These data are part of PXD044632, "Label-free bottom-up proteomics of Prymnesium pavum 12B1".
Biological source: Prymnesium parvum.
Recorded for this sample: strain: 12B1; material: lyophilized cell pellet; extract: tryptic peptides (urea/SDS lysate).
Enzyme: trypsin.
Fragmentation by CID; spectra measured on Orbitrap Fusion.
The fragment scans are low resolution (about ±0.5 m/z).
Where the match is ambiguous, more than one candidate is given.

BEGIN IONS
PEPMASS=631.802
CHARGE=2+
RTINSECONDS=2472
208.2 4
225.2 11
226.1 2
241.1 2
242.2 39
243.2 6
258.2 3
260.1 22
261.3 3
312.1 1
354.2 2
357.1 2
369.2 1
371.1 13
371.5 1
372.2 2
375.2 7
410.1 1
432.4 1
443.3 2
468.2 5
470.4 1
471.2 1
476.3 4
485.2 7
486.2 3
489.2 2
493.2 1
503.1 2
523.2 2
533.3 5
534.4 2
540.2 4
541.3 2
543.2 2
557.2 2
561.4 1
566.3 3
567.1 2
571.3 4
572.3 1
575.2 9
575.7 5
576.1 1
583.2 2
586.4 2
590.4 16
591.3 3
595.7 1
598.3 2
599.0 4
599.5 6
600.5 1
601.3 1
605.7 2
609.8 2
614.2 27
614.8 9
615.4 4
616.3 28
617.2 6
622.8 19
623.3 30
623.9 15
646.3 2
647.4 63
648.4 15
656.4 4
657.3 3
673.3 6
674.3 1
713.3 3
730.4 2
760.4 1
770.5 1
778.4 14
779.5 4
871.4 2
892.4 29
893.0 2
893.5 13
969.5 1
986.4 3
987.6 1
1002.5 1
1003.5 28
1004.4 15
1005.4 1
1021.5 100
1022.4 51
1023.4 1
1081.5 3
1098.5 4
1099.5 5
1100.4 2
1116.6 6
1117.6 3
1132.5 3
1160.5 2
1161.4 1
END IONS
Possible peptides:
1) LQENMGGGTDLK [confident]
Mods: none | Theoretical neutral mass: 1261.5973 Da | Share of listed intensity explained: 72% | Bonds covered: 11 of 11 | Taxon: Prymnesium parvum | Neutral mass: 1261.589 Da | Residues whose order the peaks leave open: none
What each peak is: b2-NH3 = 225.2; b2 = 242.2; y2 = 260.1; b3-NH3 = 354.2; b3 = 371.1; y3 = 375.2; b4-NH3 = 468.2; y4 = 476.3; b4 = 485.2; b4 isotope = 486.2; y5 = 533.3; y5 isotope = 534.4; y11++ = 575.2; y6 = 590.4; y6 isotope = 591.3; b5 = 616.3; b5 isotope = 617.2; prec-H2O++ = 623.3; y7 = 647.4; y7 isotope = 648.4; b6-NH3 = 656.4; b6 = 673.3; b6 isotope = 674.3; b7-NH3 = 713.3; b7 = 730.4; y8 = 778.4; y8 isotope = 779.5; y9 = 892.4; b10-NH3 = 986.4; b10 or y10-H2O = 1003.5; y10 = 1021.5; y10 isotope = 1022.4; b11-H2O = 1098.5; b11-NH3 = 1099.5; b11-NH3 isotope = 1100.4; b11 = 1116.6; b11 isotope = 1117.6; y11-NH3 = 1132.5